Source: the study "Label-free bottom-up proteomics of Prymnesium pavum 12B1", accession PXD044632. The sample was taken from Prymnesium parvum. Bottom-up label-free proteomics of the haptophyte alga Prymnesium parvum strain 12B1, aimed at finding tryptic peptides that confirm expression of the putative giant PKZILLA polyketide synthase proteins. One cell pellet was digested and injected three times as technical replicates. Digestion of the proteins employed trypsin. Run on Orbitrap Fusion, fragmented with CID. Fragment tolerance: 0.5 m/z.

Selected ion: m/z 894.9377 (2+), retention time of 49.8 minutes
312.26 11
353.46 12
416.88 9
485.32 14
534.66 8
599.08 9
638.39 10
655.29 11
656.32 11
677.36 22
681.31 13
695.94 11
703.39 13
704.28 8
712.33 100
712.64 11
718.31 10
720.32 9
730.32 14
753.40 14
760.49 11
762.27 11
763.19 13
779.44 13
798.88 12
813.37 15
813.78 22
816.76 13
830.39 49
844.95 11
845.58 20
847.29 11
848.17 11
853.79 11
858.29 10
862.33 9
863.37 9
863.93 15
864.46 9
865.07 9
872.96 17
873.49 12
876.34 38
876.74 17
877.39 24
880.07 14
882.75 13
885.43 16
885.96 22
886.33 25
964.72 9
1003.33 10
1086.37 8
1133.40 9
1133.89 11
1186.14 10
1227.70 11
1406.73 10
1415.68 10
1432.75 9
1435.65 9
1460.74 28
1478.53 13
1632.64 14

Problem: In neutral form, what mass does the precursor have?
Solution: That works out to 1787.861 Da: (m/z − 1.00728) × 2.

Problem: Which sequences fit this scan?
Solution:
* HIDFATTSPYGGGRPGR - almost certain, 99%

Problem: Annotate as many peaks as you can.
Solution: y4 (485.32), y10 (1003.33), y14²⁺ (712.33), b8 (873.49), b10 (1133.40), b14 (1460.74), y3-NH3 (312.26), y7-H2O (638.39), y14-NH3 (1406.73), prec-H2O²⁺ (885.96)